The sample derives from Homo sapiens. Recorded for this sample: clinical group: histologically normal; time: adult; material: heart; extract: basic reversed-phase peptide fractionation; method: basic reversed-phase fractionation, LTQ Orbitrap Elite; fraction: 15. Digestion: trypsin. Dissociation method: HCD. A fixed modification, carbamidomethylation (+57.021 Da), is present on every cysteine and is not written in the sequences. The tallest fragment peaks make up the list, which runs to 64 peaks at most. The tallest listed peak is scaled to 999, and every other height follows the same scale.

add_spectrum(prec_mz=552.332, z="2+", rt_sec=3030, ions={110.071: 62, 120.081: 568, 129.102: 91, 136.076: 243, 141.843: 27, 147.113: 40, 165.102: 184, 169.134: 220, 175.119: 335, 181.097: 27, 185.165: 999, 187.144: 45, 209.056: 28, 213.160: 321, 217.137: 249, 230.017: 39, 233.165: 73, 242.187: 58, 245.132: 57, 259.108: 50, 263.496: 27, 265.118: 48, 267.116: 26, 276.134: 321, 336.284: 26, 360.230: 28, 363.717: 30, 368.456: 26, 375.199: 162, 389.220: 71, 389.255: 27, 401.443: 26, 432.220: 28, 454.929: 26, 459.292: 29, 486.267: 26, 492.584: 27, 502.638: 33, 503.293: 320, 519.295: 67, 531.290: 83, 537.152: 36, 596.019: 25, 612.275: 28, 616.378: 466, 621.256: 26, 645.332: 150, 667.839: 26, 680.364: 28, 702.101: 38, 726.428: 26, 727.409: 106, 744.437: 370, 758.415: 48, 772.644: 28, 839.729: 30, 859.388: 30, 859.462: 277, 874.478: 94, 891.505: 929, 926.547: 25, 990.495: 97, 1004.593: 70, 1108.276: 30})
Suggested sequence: VIFQLKAER
Estimated confidence: almost certain
Modifications: none | Molecular formula: C51H86N14O13 | Calculated mass: 1102.6499 Da | Matched intensity: 65% | Measured neutral mass: 1102.649 Da | Order taken from the database: A7-E8
Fragment assignments:
a2: 185.17
y7: 891.51
F immonium: 120.08
y5: 616.38
y6: 744.44
y1: 175.12
b2: 213.16
int FQ: 276.13
y4: 503.29
y3: 375.20
y6-NH3: 727.41
y7-NH3: 874.48
int IFQ: 389.22
y8: 1004.59
int LK: 242.19
y6-H2O^2+: 363.72
b3: 360.23
y4-NH3: 486.27
y6-H2O: 726.43